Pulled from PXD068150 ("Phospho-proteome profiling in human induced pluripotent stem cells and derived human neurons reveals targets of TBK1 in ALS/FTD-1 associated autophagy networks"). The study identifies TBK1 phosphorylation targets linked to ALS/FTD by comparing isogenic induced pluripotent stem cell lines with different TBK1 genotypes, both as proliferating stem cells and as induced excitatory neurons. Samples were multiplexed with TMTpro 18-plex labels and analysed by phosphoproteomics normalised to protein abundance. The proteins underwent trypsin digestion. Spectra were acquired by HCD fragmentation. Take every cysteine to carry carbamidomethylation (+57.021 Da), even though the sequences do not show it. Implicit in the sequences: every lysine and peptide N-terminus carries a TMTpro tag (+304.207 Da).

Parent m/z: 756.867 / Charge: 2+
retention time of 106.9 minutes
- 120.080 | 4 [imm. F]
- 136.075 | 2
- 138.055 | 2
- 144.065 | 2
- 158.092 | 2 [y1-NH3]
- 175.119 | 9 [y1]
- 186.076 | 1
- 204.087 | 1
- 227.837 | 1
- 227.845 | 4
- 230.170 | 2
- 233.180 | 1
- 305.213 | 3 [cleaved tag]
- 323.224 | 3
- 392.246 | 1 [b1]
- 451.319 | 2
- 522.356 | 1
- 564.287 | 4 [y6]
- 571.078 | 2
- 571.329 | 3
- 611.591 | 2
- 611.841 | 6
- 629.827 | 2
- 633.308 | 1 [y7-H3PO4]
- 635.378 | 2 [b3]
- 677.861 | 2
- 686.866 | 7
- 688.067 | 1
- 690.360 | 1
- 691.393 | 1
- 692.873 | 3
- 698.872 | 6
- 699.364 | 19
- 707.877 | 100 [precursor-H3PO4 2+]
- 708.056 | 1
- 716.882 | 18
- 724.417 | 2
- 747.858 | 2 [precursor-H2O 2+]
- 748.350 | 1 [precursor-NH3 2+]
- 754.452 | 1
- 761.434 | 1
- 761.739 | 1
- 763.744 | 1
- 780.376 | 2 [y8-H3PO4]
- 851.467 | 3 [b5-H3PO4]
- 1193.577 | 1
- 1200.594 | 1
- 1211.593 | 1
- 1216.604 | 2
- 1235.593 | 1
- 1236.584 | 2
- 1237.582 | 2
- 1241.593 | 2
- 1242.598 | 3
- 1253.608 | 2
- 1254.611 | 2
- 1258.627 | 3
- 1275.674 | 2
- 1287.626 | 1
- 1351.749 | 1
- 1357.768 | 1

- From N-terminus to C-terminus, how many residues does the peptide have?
  11 residues.

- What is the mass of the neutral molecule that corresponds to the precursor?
  Mass (neutral) 1511.719 Da, computed as (m/z − 1.00728) × 2.

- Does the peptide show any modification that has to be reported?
  Yes, as follows: phosphorylation on S5.

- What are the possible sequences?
  SSRFS(ph)GGFGAR
Probability correct: 99%

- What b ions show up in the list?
  b1 and b3.

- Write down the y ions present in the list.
  y1 and y6.